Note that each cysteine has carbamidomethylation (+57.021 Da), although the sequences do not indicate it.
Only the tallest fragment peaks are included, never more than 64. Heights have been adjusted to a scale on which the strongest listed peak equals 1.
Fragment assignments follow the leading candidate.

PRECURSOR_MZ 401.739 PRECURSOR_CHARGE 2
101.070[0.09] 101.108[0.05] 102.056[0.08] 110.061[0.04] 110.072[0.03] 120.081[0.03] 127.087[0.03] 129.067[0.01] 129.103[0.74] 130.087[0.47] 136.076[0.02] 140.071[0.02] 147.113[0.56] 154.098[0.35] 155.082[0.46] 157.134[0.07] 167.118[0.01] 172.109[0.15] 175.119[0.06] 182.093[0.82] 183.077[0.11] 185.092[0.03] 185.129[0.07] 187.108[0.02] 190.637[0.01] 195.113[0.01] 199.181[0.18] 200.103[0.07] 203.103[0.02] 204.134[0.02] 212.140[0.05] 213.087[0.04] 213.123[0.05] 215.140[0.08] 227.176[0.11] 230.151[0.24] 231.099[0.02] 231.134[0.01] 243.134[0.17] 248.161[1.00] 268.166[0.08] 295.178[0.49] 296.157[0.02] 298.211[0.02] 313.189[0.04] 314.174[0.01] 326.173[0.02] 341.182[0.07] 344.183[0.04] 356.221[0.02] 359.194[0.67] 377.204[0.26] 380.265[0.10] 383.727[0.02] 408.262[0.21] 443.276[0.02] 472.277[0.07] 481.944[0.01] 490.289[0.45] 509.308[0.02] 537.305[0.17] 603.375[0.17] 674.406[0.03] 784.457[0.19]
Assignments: 147.113 y1; 248.161 y2; 377.204 y3; 490.289 y4; 603.375 y5; 674.406 y6; 200.103 b2; 313.189 b3; 129.103 y1-H2O; 130.087 y1-NH3; 230.151 y2-H2O; 231.134 y2-NH3; 359.194 y3-H2O; 472.277 y4-H2O; 182.093 b2-H2O; 183.077 b2-NH3; 295.178 b3-H2O; 408.262 b4-H2O; 537.305 b5-H2O; 101.070 a1; 172.109 a2; 157.134 internal-AI-CO; 185.129 internal-AI; 199.181 internal-II-CO; 203.103 internal-ET-CO; 213.087 internal-ET-H2O; 215.140 internal-IE-CO; 227.176 internal-II; 231.099 internal-ET; 243.134 internal-IE; 298.211 internal-AII; 326.173 internal-IET-H2O; 344.183 internal-IET; 356.221 internal-IIE; 101.108 imm(K); 102.056 imm(E)
Top hit: QAIIETK, probability 99%
PTMs: none; Molecular formula: C35H63N9O12; Bonds covered: 6 of 6; Observed mass: 801.463 Da; Stretches of unproven order: none

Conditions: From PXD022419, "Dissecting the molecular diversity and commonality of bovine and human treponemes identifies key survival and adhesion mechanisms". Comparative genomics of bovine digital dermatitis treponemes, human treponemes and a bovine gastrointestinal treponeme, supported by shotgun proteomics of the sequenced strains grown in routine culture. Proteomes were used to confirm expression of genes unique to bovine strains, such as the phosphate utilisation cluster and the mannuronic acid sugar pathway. Sample conditions: material: cell pellet. The proteins were cleaved with trypsin. Data were collected on Q Exactive.